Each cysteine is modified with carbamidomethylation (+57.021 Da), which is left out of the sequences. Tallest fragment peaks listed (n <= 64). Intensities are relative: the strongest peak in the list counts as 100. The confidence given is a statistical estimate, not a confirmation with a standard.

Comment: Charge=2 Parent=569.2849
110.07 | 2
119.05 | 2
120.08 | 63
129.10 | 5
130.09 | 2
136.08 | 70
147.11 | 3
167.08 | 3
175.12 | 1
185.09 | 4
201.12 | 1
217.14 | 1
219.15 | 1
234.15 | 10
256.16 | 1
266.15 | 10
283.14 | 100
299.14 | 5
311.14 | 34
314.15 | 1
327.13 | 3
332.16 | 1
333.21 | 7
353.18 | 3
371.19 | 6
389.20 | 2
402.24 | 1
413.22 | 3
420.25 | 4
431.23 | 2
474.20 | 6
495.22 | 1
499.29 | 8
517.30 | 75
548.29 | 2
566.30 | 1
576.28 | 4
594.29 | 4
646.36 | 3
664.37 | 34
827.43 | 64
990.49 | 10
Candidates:
* FYYFPSVSK | 0.99
Theoretical neutral mass: 1136.5542 Da; Error: +0.9 ppm; Share of listed intensity explained: 93%; Bonds covered: 8 of 8; Order not shown by the fragments: none
Annotated peaks: y1 (147.11); y2 (234.15); y3 (333.21); y4 (420.25); y5 (517.30); y6 (664.37); y7 (827.43); y8 (990.49); b2 (311.14); b3 (474.20); y1-H2O (129.10); y1-NH3 (130.09); y4-H2O (402.24); y5-H2O (499.29); y6-H2O (646.36); a2 (283.14); int(PS-H2O) (167.08); int(PS) (185.09); int(YY-CO) (299.14); int(FPS-H2O) (314.15); int(YY) (327.13); int(FPS) (332.16); int(PSVS) (371.19); int(FPSV) (431.23); int(YFPS) (495.22); imm F (120.08); imm Y (136.08)

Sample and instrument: The material is from Homo sapiens. Method used for fragmentation: HCD.